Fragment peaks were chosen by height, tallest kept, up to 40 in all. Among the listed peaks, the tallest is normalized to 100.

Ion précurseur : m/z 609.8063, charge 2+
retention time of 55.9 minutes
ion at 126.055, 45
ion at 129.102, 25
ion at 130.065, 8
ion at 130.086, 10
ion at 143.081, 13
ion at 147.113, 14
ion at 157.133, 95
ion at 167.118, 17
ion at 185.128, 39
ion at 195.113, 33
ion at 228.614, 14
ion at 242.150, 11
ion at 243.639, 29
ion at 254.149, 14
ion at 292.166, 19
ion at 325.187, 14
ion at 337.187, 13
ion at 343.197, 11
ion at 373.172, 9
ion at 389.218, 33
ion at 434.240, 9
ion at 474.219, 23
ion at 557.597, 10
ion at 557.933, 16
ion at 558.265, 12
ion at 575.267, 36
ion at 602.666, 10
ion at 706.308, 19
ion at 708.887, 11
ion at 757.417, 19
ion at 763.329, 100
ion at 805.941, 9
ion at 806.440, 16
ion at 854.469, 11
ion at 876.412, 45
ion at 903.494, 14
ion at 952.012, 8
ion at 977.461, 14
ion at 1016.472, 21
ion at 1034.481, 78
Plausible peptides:
* ALGTLGMTTN(-nh3)EK: 70%
Peak labels:
| m/z | ion |
|---|---|
| 129.102 | y1-H2O |
| 130.086 | y1-NH3 |
| 147.113 | y1 |
| 157.133 | a2 |
| 167.118 | b2-H2O |
| 185.128 | b2 |
| 242.150 | b3 |
| 325.187 | b4-H2O |
| 343.197 | b4 |
| 373.172 | y3 |
| 474.219 | y4 |
| 575.267 | y5 |
| 706.308 | y6 |
| 763.329 | y7 |
| 876.412 | y8 |
| 977.461 | y9 |
| 1016.472 | y10-H2O |
| 1034.481 | y10 |

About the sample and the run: The protein sample was treated with trypsin for digestion. Which instrument and fragmentation? Orbitrap Exploris 480 and HCD.